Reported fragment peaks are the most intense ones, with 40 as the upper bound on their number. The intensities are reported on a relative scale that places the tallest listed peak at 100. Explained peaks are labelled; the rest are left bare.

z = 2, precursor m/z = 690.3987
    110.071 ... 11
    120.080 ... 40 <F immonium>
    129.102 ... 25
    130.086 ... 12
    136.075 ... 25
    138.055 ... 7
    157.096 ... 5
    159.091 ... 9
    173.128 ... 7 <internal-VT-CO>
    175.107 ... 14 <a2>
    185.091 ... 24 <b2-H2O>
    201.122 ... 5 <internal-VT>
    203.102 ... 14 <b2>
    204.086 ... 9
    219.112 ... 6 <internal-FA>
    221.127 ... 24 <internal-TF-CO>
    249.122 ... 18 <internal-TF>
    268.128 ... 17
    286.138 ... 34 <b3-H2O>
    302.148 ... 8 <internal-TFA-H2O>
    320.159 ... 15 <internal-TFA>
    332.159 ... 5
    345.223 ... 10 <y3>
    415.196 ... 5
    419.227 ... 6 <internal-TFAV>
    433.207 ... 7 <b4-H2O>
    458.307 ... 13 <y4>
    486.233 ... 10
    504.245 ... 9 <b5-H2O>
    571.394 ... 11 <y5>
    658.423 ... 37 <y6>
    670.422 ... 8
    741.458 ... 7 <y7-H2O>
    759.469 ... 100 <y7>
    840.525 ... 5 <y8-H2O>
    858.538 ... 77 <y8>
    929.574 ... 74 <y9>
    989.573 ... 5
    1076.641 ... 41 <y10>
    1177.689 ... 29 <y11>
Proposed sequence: TTTFAVTSILRVA - 0.99
PTMs: none; Explained intensity: 81%; Backbone bonds with an ion: 9 of 12; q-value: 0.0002; From protein: Immunoglobulin heavy constant alpha 1 (IGHA1, P01876); Location: 289-301

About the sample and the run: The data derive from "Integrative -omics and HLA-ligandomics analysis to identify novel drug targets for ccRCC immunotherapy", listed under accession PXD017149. Sample: Homo sapiens. Recorded for this sample: material: tumor tissue; clinical group: clear cell renal cell carcinoma; extract: HLA class II peptides (Tü39 and L243 immunoprecipitation). Enzyme: none (no digestion step). Instrument: LTQ Orbitrap, HCD.